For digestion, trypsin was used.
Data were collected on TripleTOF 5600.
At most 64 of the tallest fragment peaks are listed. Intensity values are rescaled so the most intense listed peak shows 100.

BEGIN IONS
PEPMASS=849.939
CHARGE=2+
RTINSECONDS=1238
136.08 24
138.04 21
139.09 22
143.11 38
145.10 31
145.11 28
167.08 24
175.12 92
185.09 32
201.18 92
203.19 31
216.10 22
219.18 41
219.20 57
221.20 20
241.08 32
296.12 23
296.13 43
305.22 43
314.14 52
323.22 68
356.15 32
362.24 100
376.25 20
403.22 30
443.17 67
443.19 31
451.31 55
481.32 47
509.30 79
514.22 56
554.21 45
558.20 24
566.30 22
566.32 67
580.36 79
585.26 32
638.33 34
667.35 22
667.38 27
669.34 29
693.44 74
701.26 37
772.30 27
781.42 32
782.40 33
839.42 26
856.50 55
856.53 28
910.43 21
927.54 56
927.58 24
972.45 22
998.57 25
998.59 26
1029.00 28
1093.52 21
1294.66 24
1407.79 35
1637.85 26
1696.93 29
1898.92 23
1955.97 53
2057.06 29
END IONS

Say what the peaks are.
451.31 → y1 +K[iTRAQ8plex]
580.36 → y2 +E
693.44 → y3 +I
856.50 → y4 +Y
927.54 → y5 +A
998.57 → y6 +A
356.15 → b3 +[Acetyl]-TDP
443.17 → b4 +S
701.26 → b6 +EE
772.30 → b7 +A
241.08 → b2-H2O
554.21 → b5-H2O
136.08 → imm Y

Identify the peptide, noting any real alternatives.
[Acetyl]-TDPSEEAAYIEK[iTRAQ8plex]
Confidence in the match: 99%
Not ruled out: n/a

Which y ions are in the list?
y1, y2, y3, y4, y5 and y6.

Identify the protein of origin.
Apoptosis inhibitor 5 (Ahy_A03g011478, A0A445DQT5), residues 2 to 13.